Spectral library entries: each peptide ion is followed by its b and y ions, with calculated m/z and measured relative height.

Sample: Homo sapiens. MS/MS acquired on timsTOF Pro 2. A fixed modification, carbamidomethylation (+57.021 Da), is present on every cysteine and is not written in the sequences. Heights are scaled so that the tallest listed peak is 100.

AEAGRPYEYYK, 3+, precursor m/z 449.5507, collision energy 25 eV
BEGIN PEAKS
[310.176, 22] y2
[383.176, 49] y5++
[473.239, 65] y3
[538.264, 43] y8++
[573.783, 100] y9++
[638.304, 42] y10++
[765.345, 31] y5
[862.398, 26] y6
[1018.499, 35] y7
END PEAKS

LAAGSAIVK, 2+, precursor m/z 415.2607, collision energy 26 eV
BEGIN PEAKS
[246.181, 15] y2
[256.166, 3] b3
[359.265, 11] y3
[400.219, 9] b5
[430.302, 7] y4
[471.256, 27] b6
[517.334, 11] y5
[574.356, 24] y6
[584.340, 10] b7
[645.393, 100] y7
[716.430, 43] y8
END PEAKS

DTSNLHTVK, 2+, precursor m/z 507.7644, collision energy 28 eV
BEGIN PEAKS
[217.082, 37] b2
[304.114, 32] b3
[347.229, 38] y3
[418.157, 36] b4
[484.288, 50] y4
[531.241, 68] b5
[597.372, 31] y5
[668.300, 37] b6
[711.415, 42] y6
[769.348, 49] b7
[798.447, 100] y7
[868.416, 26] b8
[899.495, 18] y8
END PEAKS

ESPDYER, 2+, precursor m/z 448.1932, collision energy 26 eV
BEGIN PEAKS
[217.082, 5] b2
[304.162, 16] y2
[467.225, 15] y3
[582.252, 42] y4
[592.225, 4] b5
[679.305, 100] y5
[766.337, 8] y6
END PEAKS

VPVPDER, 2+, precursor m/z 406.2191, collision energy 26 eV
BEGIN PEAKS
[197.128, 2] b2
[296.197, 4] b3
[304.162, 14] y2
[419.188, 4] y3
[508.277, 2] b5
[516.241, 100] y4
[615.310, 21] y5
[712.362, 34] y6
END PEAKS

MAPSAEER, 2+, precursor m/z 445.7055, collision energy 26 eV
BEGIN PEAKS
[203.085, 42] b2
[304.162, 59] y2
[387.170, 51] b4
[433.204, 40] y3
[458.207, 29] b5
[504.241, 52] y4
[591.273, 68] y5
[688.326, 100] y6
[759.363, 18] y7
END PEAKS

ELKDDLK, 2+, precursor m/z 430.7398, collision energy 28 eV
BEGIN PEAKS
[260.197, 55] y2
[371.229, 67] b3
[375.224, 98] y3
[486.256, 71] b4
[490.251, 69] y4
[601.283, 100] b5
[618.346, 54] y5
[714.367, 93] b6
[731.430, 35] y6
END PEAKS

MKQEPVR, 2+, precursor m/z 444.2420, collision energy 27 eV
BEGIN PEAKS
[260.143, 5] b2
[274.187, 3] y2
[371.240, 30] y3
[388.201, 12] b3
[500.283, 20] y4
[517.244, 5] b4
[614.297, 6] b5
[628.341, 100] y5
[713.365, 5] b6
[756.436, 28] y6
END PEAKS

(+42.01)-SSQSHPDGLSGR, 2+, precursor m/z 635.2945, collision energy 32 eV
BEGIN PEAKS
[489.278, 100] y5
[569.231, 49] b5
[701.358, 79] y7
[781.311, 15] b7
[838.417, 66] y8
END PEAKS

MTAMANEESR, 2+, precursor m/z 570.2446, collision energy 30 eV
BEGIN PEAKS
[233.095, 22] b2
[262.151, 16] y2
[304.133, 18] b3
[391.194, 9] y3
[435.173, 23] b4
[506.210, 14] b5
[520.236, 21] y4
[634.279, 31] y5
[705.316, 100] y6
[749.296, 18] b7
[836.357, 20] y7
[907.394, 45] y8
[1008.441, 27] y9
END PEAKS

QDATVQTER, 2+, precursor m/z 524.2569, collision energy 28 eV
BEGIN PEAKS
[304.162, 20] y2
[315.130, 14] b3
[405.209, 33] y3
[416.178, 27] b4
[515.246, 49] b5
[533.268, 100] y4
[632.336, 91] y5
[643.305, 14] b6
[733.384, 31] y6
[804.421, 36] y7
[919.448, 43] y8
END PEAKS

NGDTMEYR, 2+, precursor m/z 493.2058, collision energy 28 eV
BEGIN PEAKS
[287.099, 24] b3
[338.182, 19] y2
[388.146, 19] b4
[467.225, 43] y3
[598.265, 79] y4
[699.313, 100] y5
[814.340, 43] y6
[871.361, 48] y7
END PEAKS

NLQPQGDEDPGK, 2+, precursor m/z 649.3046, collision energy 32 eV
BEGIN PEAKS
[228.134, 44] b2
[301.187, 52] y3
[356.193, 43] b3
[416.214, 33] y4
[453.246, 60] b4
[545.257, 59] y5
[581.304, 23] b5
[660.284, 38] y6
[717.305, 27] y7
[845.364, 27] y8
[882.395, 37] b8
[942.416, 100] y9
[997.422, 19] b9
[1070.475, 15] y10
[1183.559, 27] y11
END PEAKS

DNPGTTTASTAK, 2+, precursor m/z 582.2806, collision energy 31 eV
BEGIN PEAKS
[218.150, 42] y2
[230.077, 67] b2
[319.198, 60] y3
[327.130, 26] b3
[406.230, 73] y4
[477.267, 73] y5
[578.314, 33] y6
[586.247, 18] b6
[679.362, 31] y7
[780.410, 43] y8
[837.431, 19] y9
[934.484, 100] y10
END PEAKS